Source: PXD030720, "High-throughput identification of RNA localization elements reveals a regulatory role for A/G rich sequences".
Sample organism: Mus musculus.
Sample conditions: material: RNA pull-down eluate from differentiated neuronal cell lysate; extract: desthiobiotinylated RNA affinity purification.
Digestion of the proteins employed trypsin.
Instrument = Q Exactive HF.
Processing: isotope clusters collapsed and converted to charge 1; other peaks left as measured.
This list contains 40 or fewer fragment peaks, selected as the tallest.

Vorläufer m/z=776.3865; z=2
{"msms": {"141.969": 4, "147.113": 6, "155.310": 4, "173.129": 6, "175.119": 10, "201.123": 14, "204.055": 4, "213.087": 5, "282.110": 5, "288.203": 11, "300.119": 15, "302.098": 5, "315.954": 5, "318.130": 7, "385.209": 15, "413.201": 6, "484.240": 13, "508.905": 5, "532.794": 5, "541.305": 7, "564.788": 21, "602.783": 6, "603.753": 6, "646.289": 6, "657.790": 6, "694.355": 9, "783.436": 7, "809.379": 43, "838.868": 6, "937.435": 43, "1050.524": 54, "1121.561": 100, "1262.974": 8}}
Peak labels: 175.119 y1, 288.203 y2, 694.355 y5, 809.379 y6, 937.435 y7, 1050.524 y8, 1121.561 y9, 318.130 b3, 213.087 b2-H2O, 300.119 b3-H2O, 413.201 b4-H2O, 484.240 b5-H2O, 173.129 internal SI-CO, 201.123 internal SI
Ranked matches:
1. ETSIALQDNYEIR: secure
Theoretical neutral mass: 1550.7577 Da
Precursor mass error: +0.5 ppm
Explained intensity: 72%
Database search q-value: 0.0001
Protein's organism: Mus musculus
Precursor neutral mass: 1550.758 Da